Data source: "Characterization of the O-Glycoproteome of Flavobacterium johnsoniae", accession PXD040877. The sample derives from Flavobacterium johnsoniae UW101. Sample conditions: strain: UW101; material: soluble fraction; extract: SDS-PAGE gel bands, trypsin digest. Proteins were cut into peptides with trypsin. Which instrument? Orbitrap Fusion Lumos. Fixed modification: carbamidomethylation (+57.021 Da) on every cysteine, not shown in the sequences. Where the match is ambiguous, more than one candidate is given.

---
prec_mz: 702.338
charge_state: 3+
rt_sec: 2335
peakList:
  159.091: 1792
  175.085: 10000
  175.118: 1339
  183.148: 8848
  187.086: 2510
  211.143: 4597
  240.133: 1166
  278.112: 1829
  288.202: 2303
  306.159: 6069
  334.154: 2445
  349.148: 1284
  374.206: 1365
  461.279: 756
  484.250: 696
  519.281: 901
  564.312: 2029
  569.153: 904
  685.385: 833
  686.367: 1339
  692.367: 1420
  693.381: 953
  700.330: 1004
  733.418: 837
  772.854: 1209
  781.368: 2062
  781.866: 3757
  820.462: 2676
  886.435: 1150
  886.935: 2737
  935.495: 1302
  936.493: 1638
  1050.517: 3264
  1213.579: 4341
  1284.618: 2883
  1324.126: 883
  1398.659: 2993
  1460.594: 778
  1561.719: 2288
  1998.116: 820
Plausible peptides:
1) FWPIYNAYDDKQFELR - secure
Modifications: none; Chemical formula: C101H137N23O27; Matched intensity: 69%; Backbone bonds with an ion: 12 of 15; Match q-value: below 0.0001; Organism: Flavobacterium johnsoniae
Explained peaks:
175.12,y1 +R
288.20,y2 +L
564.31,y4 +FE
692.37,y5 +Q
820.46,y6 +K
935.50,y7 +D
1050.52,y8 +D
1213.58,y9 +Y
1284.62,y10 +A
1398.66,y11 +N
1561.72,y12 +Y
781.37,y12 2+
886.44,y14 2+ +PI
334.15,b2 +FW
772.85,y12-NH3 2+
306.16,a2
183.15,PI-CO internal
211.14,PI internal
278.11,YN internal
349.15,YNA internal
374.21,PIY internal
159.09,immonium W
781.87,y12 2+ iso1